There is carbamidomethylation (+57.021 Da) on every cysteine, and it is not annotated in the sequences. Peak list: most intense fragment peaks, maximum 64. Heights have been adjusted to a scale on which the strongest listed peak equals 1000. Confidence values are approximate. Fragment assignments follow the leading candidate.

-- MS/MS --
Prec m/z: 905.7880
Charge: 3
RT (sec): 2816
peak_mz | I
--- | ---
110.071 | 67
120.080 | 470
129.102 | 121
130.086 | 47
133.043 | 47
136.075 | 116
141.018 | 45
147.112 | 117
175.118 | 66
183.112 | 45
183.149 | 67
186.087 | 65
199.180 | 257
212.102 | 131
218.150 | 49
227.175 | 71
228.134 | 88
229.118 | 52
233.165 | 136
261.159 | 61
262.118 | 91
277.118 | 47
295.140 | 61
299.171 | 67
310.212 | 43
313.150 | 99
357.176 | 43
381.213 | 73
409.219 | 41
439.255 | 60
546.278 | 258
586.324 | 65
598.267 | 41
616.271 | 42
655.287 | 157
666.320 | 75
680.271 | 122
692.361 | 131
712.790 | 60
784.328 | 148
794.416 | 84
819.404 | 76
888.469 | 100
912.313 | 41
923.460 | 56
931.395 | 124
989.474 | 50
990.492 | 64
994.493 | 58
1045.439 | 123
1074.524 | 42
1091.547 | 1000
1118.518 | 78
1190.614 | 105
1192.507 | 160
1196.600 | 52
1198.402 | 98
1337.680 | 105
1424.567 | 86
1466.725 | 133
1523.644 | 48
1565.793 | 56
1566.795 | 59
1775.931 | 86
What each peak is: F immonium (120.08) | Y immonium (136.08) | y1+ (175.12) | internal PN (212.10) | internal VE (229.12) | a2+ (233.17) | b2+ (261.16) | internal EF (277.12) | internal PNT-H2O (295.14) | internal PLV (310.21) | internal PNT (313.15) | y3+ (409.22) | internal PLVE (439.26) | y9++ (546.28) | internal PLVEF (586.32) | y5+ (666.32) | internal PNTYGM[Oxidation] (680.27) | y6+ (794.42) | y15++ (888.47) | y7+ (923.46) | y17++ (990.49) | y8+ (994.49) | y9-NH3+ (1074.52) | y9+ (1091.55) | y10+ (1190.61) | y11+ (1337.68) | y12+ (1466.73) | y13+ (1565.79) | y13+ isotope (1566.80) | y15+ (1775.93)
Peptide: LFPNTYGM[Oxidation]PLVEFVPAEKQESFR - 99%
Calculated mass: 2714.3414 Da
Precursor error: +0.3 ppm
Intensity explained: 57%
Bond coverage: 14 of 22
Protein: Pyrophosphate--fructose 6-phosphate 1-phosphotransferase (pfp, A0A2M8TLD3)
Precursor neutral mass: 2714.342 Da
Order not fixed by the main ion series: L1-F2, P3-Y6, G7-M8, P9-L10, Q19-E20, S21-F22

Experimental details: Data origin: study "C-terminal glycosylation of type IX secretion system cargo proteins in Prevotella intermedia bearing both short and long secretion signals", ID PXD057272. organism=Prevotella intermedia ATCC 25611 = DSM 20706. Experimental condition: strain: ATCC 25611; medium: brain-heart infusion and tryptic soy broth with hemin, vitamin K and cysteine; time: 24 h growth. Proteins were digested with trypsin. MS used: Orbitrap Fusion Lumos.